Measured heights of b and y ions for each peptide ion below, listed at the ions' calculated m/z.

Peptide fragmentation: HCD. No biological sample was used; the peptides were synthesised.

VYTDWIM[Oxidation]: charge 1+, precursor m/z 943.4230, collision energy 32
<pre>
166.053 <50> [y1];
263.139 <61> [b2];
279.137 <100> [y2];
364.187 <12> [b3];
465.217 <19> [y3];
479.214 <45> [b4];
665.293 <36> [b5];
778.377 <9> [b6]
</pre>

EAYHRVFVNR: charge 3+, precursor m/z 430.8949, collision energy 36
<pre>
175.119 <37> [y1];
201.087 <4> [b2];
289.162 <16> [y2];
388.230 <30> [y3];
395.738 <46> [y6(2+)];
464.267 <100> [y7(2+)];
535.299 <40> [y4];
545.799 <52> [y8(2+)];
581.317 <21> [y9(2+)];
634.367 <41> [y5]
</pre>

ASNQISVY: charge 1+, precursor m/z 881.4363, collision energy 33
<pre>
159.076 <7> [b2];
182.081 <3> [y1];
273.119 <18> [b3];
281.150 <4> [y2];
368.182 <2> [y3];
401.178 <100> [b4];
514.262 <26> [b5];
601.294 <7> [b6];
700.362 <2> [b7]
</pre>

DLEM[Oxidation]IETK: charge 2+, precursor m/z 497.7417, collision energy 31
<pre>
147.113 <10> [y1];
229.118 <35> [b2];
248.160 <32> [y2];
358.161 <8> [b3];
377.203 <16> [y3];
383.686 <3> [y6(2+)];
440.228 <8> [y7(2+)];
490.287 <21> [y4];
505.196 <8> [b4];
637.323 <38> [y5];
766.365 <100> [y6]
</pre>

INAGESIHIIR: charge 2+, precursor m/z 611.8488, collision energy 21
<pre>
175.119 <23> [y1];
228.134 <68> [b2];
288.203 <29> [y2];
299.171 <28> [b3];
356.193 <7> [b4];
401.287 <20> [y3];
462.767 <13> [y8(2+)];
485.235 <17> [b5];
498.285 <83> [y9(2+)];
538.346 <55> [y4];
555.307 <100> [y10(2+)];
572.267 <8> [b6];
651.430 <14> [y5];
685.352 <10> [b7];
738.462 <55> [y6];
822.410 <16> [b8];
867.505 <20> [y7];
924.526 <67> [y8];
935.495 <19> [b9];
995.563 <83> [y9];
1048.579 <17> [b10];
1109.606 <14> [y10]
</pre>

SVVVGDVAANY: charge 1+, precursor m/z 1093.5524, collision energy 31
<pre>
182.081 <2> [y1];
187.108 <45> [b2];
286.176 <100> [b3];
296.124 <12> [y2];
367.161 <5> [y3];
385.245 <32> [b4];
438.198 <5> [y4];
442.266 <6> [b5];
537.267 <3> [y5];
557.293 <50> [b6];
656.361 <16> [b7];
727.398 <11> [b8];
798.436 <4> [b9];
808.384 <2> [y8]
</pre>

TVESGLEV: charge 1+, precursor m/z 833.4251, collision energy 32
<pre>
201.123 <100> [b2];
247.129 <23> [y2];
330.166 <43> [b3];
360.213 <7> [y3];
417.198 <13> [b4];
474.219 <33> [b5];
504.266 <13> [y5];
587.304 <44> [b6];
633.309 <7> [y6];
716.346 <12> [b7]
</pre>

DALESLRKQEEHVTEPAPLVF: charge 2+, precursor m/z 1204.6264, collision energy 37
<pre>
166.086 <8> [y1];
187.071 <22> [b2];
265.155 <50> [y2];
300.155 <24> [b3];
378.239 <4> [y3];
429.198 <12> [b4];
475.292 <76> [y4];
516.230 <7> [b5];
546.329 <4> [y5];
643.381 <20> [y6];
650.331 <6> [b11(2+)];
718.860 <100> [b12(2+)];
768.394 <68> [b13(2+)];
785.415 <20> [b7];
818.918 <26> [b14(2+)];
873.472 <5> [y8];
883.439 <65> [b15(2+)];
913.510 <15> [b8];
931.966 <24> [b16(2+)];
967.484 <26> [b17(2+)];
1016.011 <5> [b18(2+)];
1041.569 <10> [b9];
1072.553 <7> [b19(2+)];
1170.611 <17> [b10];
1299.654 <18> [b11];
1436.713 <6> [b12]
</pre>

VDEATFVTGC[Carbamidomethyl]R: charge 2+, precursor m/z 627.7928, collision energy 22
<pre>
175.119 <5> [y1];
215.103 <45> [b2];
335.150 <5> [y2];
344.145 <36> [b3];
392.171 <44> [y3];
415.182 <37> [b4];
420.705 <4> [y7(2+)];
456.224 <2> [y8(2+)];
493.219 <97> [y4];
516.230 <24> [b5];
520.745 <18> [y9(2+)];
578.259 <5> [y10(2+)];
592.287 <84> [y5];
663.298 <28> [b6];
739.356 <100> [y6];
762.367 <19> [b7];
840.403 <97> [y7];
863.415 <6> [b8];
911.440 <41> [y8];
1040.483 <28> [y9];
1080.467 <1> [b10];
1155.510 <14> [y10]
</pre>

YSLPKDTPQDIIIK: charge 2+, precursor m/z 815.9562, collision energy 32
<pre>
147.113 <33> [y1];
251.103 <37> [b2];
260.197 <44> [y2];
373.281 <16> [y3];
486.365 <17> [y4];
573.277 <34> [b10(2+)];
585.840 <19> [y10(2+)];
601.392 <4> [y5];
629.819 <5> [b11(2+)];
634.366 <100> [y11(2+)];
686.361 <6> [b12(2+)];
690.909 <18> [y12(2+)];
704.361 <8> [b6];
805.409 <15> [b7];
826.503 <42> [y7];
927.551 <23> [y8];
1030.520 <4> [b9];
1042.578 <40> [y9];
1145.547 <45> [b10];
1170.673 <15> [y10];
1258.631 <19> [b11];
1267.726 <65> [y11];
1371.715 <12> [b12]
</pre>

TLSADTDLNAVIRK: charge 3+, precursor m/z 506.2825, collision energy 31
<pre>
147.113 <4> [y1];
215.139 <22> [b2];
302.171 <1> [b3];
303.214 <7> [y2];
407.269 <3> [y7(2+)];
416.298 <9> [y3];
464.782 <2> [y8(2+)];
572.820 <18> [y10(2+)];
586.404 <13> [y5];
608.338 <13> [y11(2+)];
651.854 <100> [y12(2+)];
700.446 <22> [y6];
704.310 <1> [b7];
708.396 <4> [y13(2+)];
813.531 <12> [y7];
928.557 <12> [y8];
1029.605 <5> [y9];
1144.632 <7> [y10]
</pre>

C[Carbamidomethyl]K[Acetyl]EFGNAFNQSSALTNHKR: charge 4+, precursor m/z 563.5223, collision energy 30
<pre>
147.429 <2> [y3(3+)];
175.119 <16> [y1];
303.214 <9> [y2];
328.185 <3> [y5(2+)];
331.143 <10> [b2];
332.642 <7> [b5(2+)];
384.727 <2> [y6(2+)];
389.663 <9> [b6(2+)];
419.222 <2> [y11(3+)];
420.246 <7> [y7(2+)];
425.182 <19> [b7(2+)];
440.273 <7> [y3];
460.186 <24> [b3];
463.762 <18> [y8(2+)];
507.278 <54> [y9(2+)];
554.316 <11> [y4];
571.307 <22> [y10(2+)];
607.254 <17> [b4];
628.329 <100> [y11(2+)];
655.363 <25> [y5];
664.276 <14> [b5];
701.863 <40> [y12(2+)];
737.381 <8> [y13(2+)];
768.448 <14> [y6];
778.319 <35> [b6];
839.485 <15> [y7];
849.356 <33> [b7];
926.517 <15> [y8];
1013.549 <20> [y9]
</pre>